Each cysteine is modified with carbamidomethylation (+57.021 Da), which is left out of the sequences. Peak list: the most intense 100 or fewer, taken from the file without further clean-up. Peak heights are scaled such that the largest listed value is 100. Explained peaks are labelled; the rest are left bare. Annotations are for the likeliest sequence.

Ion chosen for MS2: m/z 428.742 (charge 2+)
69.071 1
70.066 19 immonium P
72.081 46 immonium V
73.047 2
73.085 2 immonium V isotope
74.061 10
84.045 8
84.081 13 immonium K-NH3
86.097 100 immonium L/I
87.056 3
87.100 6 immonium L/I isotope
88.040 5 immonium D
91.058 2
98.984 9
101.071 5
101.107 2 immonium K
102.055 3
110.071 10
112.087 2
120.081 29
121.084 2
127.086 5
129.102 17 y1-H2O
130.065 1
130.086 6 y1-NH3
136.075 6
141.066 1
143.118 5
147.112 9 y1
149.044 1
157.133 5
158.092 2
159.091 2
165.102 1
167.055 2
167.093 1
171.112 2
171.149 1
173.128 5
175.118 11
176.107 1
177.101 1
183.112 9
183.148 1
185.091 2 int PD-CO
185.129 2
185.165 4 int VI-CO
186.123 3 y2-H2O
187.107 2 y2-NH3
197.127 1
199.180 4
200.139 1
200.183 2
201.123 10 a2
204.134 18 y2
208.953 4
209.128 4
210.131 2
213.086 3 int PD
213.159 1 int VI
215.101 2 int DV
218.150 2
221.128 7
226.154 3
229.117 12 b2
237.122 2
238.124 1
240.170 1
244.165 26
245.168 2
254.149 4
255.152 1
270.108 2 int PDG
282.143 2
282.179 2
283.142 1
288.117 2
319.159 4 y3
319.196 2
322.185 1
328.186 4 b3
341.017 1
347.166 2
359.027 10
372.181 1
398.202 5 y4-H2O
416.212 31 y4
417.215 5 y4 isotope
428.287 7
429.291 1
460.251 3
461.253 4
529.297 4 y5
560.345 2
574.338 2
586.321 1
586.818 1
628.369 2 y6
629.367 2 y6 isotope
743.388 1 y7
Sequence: LDVIPDGK
Confidence in the match: secure
Next best: n/a
Chemical formula: C38H65N9O13; Theoretical neutral mass: 855.4702 Da; Matched intensity: 56%; Bonds covered: 7 of 7; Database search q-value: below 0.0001; Protein: Uncharacterized protein (PTTT1_LOCUS54474, A0A8J9SI47); Residues: 349-356; Protein's organism: Phaeodactylum tricornutum; Residues the ladder does not order: none

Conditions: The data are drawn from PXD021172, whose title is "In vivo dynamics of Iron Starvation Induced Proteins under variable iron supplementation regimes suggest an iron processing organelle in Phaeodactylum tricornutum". Biological source: Phaeodactylum tricornutum. Sample conditions: material: cells. Digestion protease: trypsin. Acquired on Q Exactive Plus.